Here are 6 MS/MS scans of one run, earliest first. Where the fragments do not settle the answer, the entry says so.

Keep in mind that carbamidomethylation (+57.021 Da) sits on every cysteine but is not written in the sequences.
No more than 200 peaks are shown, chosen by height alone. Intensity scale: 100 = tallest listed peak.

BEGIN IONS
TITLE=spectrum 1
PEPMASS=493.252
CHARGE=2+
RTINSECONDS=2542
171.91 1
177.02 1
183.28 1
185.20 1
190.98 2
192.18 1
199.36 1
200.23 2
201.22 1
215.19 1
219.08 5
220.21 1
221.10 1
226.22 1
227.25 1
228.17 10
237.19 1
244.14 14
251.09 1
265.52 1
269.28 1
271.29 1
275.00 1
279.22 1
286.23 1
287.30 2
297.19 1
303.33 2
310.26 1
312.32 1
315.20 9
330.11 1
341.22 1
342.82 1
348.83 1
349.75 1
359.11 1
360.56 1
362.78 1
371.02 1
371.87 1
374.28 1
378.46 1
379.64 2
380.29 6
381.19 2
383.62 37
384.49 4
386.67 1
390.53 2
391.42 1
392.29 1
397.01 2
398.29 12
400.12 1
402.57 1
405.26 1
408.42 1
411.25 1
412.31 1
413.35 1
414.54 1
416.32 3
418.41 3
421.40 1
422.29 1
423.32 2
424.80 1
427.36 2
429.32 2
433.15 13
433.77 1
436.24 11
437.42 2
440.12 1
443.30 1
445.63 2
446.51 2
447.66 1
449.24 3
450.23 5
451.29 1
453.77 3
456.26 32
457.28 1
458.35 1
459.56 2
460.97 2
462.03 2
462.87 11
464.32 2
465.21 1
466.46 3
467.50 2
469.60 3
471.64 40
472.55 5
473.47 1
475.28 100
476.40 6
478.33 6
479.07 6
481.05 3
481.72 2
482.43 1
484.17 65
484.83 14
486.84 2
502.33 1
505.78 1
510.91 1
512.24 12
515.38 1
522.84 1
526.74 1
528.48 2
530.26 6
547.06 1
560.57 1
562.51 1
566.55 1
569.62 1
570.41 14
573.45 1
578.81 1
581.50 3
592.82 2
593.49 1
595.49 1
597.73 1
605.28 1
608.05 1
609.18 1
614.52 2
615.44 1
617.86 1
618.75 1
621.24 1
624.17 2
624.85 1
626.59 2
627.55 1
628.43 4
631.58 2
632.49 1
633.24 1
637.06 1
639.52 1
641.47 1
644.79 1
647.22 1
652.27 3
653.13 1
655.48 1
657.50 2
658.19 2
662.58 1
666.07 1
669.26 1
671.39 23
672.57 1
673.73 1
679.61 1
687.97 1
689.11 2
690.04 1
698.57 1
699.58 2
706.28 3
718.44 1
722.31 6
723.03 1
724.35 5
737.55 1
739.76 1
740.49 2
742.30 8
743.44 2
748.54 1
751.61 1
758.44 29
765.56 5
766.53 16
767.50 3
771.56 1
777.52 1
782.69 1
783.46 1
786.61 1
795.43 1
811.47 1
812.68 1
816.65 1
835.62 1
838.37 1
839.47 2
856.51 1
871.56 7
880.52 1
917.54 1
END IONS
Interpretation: [Carbamyl]-ALSTNPDPK [85%]
Matched intensity: 35% | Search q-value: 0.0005 | Observed mass: 984.489 Da
Marked peaks: a2 200.23, b2 228.17, y2 244.14, b3 315.20, b4-H2O 398.29, b4 416.32, y8^2 436.24, y4 456.26, y4 iso1 457.28, parent-H2O^2 484.17, b5-H2O 512.24, b5 530.26, y5 570.41, y6 671.39, y6 iso1 672.57, b7-H2O 724.35, b7 742.30, b7 iso1 743.44, y7 758.44, b8 839.47, y8 871.56

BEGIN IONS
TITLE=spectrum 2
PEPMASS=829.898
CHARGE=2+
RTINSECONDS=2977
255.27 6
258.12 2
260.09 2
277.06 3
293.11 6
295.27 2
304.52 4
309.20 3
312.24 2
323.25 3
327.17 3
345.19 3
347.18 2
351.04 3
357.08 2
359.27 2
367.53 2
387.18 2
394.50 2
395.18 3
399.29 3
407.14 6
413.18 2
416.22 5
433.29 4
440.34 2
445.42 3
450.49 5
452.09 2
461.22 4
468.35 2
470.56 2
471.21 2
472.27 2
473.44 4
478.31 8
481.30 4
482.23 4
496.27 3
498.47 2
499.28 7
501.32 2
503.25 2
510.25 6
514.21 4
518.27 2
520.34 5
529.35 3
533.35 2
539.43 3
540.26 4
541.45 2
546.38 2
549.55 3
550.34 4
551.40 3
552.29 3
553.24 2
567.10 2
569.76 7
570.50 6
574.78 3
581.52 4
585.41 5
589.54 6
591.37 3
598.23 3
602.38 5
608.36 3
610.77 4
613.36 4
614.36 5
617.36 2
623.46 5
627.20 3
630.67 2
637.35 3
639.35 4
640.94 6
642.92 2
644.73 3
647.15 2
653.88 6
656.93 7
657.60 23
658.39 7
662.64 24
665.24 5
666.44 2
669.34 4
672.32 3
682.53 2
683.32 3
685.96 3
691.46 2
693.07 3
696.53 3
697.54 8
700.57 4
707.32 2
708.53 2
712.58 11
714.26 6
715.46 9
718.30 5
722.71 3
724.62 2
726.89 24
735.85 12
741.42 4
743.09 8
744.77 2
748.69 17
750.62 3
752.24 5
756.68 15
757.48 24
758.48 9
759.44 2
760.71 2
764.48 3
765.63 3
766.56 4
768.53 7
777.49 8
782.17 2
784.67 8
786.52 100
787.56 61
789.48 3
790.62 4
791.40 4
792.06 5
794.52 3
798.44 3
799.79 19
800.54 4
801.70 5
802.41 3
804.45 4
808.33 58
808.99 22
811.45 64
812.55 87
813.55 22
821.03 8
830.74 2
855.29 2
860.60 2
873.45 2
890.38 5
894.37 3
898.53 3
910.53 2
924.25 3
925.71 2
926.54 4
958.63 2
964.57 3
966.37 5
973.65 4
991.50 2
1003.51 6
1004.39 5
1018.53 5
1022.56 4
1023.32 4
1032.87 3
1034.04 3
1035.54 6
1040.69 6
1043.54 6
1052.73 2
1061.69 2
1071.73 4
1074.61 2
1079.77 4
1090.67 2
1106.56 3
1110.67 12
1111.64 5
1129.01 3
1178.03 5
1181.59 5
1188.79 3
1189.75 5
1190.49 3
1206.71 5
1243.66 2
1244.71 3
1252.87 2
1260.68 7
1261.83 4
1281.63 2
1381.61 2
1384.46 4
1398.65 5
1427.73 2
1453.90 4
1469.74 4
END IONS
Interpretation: [Carbamyl]-YEAAAANRIGEAHDK [35%]
Observed mass: 1657.781 Da
Marked peaks: y3 399.29, b3 407.14, y13^2 662.64, y14^2 726.89, b8 890.38, b9 1003.51, b9 iso1 1004.39, y10 1110.67, y10 iso1 1111.64, y11 1181.59, b12 1260.68, b12 iso1 1261.83

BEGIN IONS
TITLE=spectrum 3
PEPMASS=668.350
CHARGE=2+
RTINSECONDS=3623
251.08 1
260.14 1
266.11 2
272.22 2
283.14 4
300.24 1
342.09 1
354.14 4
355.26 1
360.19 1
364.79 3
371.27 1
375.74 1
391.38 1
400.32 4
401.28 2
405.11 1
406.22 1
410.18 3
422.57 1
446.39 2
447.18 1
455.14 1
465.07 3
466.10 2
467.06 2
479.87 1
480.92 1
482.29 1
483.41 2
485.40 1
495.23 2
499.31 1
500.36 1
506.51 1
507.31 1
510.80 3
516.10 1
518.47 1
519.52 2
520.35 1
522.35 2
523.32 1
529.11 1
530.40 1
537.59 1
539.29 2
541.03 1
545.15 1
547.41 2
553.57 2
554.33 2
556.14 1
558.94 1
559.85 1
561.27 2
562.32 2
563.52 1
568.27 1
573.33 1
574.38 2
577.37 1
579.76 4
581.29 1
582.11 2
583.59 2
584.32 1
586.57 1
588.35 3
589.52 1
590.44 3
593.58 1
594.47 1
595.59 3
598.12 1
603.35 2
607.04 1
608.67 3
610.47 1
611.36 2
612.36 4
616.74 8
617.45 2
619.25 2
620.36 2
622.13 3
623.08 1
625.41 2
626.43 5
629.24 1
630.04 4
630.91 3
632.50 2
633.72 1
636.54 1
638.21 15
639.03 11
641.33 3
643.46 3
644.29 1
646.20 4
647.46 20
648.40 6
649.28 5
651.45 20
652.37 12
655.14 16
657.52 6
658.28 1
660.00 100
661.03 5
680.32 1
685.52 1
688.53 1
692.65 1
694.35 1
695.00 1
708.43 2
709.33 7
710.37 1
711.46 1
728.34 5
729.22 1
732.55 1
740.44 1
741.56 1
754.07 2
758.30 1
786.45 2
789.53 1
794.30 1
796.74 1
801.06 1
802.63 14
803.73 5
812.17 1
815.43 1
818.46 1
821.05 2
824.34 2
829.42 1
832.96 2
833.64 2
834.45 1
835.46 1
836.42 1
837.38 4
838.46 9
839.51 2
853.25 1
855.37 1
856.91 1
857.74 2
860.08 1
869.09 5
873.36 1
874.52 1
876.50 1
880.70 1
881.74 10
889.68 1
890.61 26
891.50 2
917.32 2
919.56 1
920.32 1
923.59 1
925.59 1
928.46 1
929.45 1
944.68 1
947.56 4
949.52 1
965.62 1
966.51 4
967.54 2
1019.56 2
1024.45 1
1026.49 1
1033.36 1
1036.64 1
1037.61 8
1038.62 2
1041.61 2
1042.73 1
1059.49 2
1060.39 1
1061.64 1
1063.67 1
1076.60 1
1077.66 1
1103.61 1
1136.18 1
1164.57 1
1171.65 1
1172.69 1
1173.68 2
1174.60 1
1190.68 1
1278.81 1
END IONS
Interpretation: [Carbamyl]-QKAQEFDSVIK [85%]
Matched intensity: 8% | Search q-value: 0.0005 | Observed mass: 1334.685 Da
Marked peaks: b2-NH3 283.14, b3-NH3 354.14, b3-NH3 iso1 355.26, y4 446.39, y7 837.38, b7 890.61, b7 iso1 891.50, y8-H2O 947.56, y9-NH3 1019.56

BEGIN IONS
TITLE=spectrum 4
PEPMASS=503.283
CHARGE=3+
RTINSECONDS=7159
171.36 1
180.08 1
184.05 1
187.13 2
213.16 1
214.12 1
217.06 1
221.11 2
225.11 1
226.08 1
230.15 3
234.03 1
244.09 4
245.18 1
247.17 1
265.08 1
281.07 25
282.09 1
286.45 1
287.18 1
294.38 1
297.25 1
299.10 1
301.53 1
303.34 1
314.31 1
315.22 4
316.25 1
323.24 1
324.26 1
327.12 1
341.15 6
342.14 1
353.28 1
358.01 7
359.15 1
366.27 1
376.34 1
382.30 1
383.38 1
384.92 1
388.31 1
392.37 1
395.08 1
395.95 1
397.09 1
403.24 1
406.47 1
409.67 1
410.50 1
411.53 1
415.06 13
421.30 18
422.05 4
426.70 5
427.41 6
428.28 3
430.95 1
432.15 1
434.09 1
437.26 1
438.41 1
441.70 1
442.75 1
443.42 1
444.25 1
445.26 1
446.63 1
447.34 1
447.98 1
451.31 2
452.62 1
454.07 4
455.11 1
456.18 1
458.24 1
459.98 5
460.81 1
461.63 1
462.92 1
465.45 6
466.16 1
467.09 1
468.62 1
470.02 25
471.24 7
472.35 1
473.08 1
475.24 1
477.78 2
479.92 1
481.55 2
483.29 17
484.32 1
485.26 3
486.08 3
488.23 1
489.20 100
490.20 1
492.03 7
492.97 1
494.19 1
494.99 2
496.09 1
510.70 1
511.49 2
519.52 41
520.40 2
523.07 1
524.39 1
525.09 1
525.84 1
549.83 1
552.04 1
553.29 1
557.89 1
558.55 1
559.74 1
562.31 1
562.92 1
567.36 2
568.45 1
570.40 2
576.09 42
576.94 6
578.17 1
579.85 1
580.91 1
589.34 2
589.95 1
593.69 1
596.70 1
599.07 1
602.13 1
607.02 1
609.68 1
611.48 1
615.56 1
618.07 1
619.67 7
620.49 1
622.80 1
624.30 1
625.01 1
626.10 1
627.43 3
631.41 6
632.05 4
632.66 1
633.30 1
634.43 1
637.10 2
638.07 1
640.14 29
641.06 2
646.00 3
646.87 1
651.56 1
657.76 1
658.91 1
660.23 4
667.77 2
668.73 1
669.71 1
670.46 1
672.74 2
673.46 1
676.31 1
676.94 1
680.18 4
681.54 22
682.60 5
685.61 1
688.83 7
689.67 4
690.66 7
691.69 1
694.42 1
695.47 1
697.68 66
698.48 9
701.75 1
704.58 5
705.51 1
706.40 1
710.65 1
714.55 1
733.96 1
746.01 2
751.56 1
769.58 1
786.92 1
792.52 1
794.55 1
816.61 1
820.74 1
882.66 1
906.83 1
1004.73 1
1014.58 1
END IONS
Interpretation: [Carbamyl]-ADQLVSHLRNIAK [85%]
Matched intensity: 37% | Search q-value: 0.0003 | Observed mass: 1506.827 Da
Marked peaks: b2 230.15, y11-H2O^3 or y11-NH3^3 421.30, y8^2 470.02, y9^2 519.52, b5 570.40, y10^2 576.09, b10^2 589.34, y11^2 640.14, b11^2 646.00, b12^2 681.54, y12^2 697.68

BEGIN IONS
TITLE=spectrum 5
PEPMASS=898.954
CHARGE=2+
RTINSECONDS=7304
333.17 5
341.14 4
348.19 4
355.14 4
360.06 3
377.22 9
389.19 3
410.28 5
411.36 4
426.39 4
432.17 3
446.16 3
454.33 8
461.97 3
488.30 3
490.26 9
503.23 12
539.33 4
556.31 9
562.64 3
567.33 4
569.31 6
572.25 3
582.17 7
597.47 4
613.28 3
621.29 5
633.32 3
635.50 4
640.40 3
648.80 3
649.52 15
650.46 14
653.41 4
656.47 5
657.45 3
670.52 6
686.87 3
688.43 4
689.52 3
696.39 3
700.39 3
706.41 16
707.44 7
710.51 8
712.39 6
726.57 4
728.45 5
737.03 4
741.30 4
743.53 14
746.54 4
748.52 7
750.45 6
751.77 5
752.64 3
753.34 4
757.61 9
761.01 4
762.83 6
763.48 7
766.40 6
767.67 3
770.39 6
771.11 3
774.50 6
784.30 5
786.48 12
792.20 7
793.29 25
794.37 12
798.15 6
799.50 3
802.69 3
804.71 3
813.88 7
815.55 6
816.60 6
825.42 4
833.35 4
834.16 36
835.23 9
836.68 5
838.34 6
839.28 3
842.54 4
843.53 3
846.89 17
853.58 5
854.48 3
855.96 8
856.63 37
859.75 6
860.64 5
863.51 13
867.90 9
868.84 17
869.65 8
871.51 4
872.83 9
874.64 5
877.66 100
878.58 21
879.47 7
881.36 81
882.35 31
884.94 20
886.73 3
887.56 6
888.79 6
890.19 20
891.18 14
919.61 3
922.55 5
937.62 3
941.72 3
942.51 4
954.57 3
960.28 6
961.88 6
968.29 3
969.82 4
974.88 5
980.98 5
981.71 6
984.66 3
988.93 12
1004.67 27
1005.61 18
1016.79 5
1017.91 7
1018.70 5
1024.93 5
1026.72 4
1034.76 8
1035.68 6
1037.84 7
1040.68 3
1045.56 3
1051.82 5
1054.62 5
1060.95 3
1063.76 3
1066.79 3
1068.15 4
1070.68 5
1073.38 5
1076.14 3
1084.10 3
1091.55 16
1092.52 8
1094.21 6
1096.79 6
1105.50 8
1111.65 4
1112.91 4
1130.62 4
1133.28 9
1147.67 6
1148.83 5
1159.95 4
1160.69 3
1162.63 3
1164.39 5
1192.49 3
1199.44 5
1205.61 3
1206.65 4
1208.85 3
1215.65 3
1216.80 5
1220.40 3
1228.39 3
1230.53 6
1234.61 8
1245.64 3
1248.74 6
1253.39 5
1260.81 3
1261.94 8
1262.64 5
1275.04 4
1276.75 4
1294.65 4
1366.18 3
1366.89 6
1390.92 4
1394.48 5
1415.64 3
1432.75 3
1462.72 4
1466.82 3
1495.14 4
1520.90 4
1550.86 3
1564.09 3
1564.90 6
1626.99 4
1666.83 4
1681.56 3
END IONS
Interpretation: [Carbamyl]-SSDVAFLQLSGGSTGLSK [90%]
Matched intensity: 18% | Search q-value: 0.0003 | Observed mass: 1795.893 Da
Marked peaks: b3 333.17, b4 432.17, b5 503.23, y7 649.52, y8 706.41, y8 iso1 707.44, b7 763.48, y9 793.29, y9 iso1 794.37, y17^2 834.16, a8 863.51, parent-H2O^2 890.19, b9 1004.67, b9 iso1 1005.61, b10 1091.55, b10 iso1 1092.52, y12 1147.67, y12 iso1 1148.83, b12 1205.61, y13-H2O 1276.75

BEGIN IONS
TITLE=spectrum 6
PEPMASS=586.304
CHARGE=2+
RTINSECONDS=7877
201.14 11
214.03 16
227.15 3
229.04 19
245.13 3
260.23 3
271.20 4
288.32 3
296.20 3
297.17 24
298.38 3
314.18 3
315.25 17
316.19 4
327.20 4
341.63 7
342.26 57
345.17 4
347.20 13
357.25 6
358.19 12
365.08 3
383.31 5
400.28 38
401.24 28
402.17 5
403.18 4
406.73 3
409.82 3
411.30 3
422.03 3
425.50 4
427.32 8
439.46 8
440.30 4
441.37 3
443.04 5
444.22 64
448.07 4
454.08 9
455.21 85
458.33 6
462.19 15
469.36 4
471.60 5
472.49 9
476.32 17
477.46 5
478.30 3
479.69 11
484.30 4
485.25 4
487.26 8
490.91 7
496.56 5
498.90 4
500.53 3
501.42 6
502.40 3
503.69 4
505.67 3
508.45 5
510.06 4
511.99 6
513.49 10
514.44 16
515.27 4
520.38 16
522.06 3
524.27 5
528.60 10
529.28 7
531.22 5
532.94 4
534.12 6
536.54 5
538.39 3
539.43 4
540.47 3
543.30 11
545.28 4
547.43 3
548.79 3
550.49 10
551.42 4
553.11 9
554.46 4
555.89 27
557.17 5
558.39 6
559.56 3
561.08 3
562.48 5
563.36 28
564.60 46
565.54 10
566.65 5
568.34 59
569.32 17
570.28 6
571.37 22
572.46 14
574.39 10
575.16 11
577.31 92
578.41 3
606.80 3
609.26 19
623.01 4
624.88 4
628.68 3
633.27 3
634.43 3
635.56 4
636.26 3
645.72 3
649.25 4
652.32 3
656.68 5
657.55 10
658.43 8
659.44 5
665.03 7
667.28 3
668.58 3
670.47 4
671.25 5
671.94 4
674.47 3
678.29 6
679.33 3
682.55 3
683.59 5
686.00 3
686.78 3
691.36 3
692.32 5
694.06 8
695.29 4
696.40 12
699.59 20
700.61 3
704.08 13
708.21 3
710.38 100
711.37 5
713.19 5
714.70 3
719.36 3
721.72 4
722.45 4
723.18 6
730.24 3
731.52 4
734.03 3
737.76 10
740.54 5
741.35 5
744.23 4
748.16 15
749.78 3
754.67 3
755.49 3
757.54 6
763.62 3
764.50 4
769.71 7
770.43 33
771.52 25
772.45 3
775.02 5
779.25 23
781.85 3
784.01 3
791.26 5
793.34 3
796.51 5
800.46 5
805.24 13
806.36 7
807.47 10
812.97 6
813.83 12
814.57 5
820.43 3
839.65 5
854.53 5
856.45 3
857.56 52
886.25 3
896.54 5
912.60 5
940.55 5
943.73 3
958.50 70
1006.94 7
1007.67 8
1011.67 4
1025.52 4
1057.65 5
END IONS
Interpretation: [Carbamyl]-AVTFFSESLK [85%]
Matched intensity: 30% | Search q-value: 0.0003 | Observed mass: 1170.593 Da
Marked peaks: b2 214.03, y2 260.23, b3-H2O 297.17, b3 315.25, y3 347.20, b4-H2O 444.22, b4 462.19, y4 476.32, y4 iso1 477.46, y5 563.36, parent-H2O^2 577.31, b5 609.26, b6 696.40, y6 710.38, y6 iso1 711.37, b7-H2O 807.47, y7 857.56, y8-H2O 940.55, y8 958.50, b9 1025.52

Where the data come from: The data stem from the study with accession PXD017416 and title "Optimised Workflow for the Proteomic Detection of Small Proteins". The analysed material came from Bacillus subtilis subsp. subtilis str. 168. Sample conditions: strain: 168 trp+; material: cells; extract: Lys-C digest; method: LTQ Orbitrap Elite, CID. These are CID spectra. Fragments were measured at unit resolution, so match them within 0.5 m/z.